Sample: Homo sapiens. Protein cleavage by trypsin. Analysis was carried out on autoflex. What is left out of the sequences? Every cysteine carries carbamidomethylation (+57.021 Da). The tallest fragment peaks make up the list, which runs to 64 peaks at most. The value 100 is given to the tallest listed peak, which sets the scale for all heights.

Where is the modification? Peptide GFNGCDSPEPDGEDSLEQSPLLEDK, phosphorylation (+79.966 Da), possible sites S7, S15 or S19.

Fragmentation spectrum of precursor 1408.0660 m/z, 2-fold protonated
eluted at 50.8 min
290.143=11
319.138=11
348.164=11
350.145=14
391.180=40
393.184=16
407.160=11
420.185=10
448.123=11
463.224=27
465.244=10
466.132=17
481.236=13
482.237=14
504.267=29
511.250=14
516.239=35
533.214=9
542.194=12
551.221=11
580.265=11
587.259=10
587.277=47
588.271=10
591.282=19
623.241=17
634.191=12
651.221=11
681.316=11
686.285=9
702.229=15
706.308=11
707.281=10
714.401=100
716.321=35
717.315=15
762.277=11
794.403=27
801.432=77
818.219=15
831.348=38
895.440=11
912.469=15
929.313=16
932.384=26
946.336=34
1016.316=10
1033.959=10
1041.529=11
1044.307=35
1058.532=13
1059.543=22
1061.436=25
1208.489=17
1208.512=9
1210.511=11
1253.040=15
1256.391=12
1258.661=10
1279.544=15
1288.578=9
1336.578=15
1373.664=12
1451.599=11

Localized to S7: GFNGCDS(ph)PEPDGEDSLEQSPLLEDK. Evidence: b(7) at 818.219, b(9) at 1044.307 and y(12) at 1373.664. Fits S7. Does not fit S15. A fit to y(7) at 801.432, b(7) at 818.219 and b(9) at 1044.307 is obtained with S7 and not with S19.

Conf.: very high, 99%
What each peak is:
319.138 b(3)
391.180 y(3)
504.267 y(4)
634.191 b(6)-NH3
651.221 b(6)
714.401 y(6)
801.432 y(7)
818.219 b(7)
912.469 y(8)-NH3
946.336 b(9)-H3PO4
1016.316 a(9)
1033.959 y(19)-H3PO4^2
1041.529 y(9)-NH3
1044.307 b(9)
1058.532 y(9)
1256.391 b(11)
1258.661 y(11)
1373.664 y(12)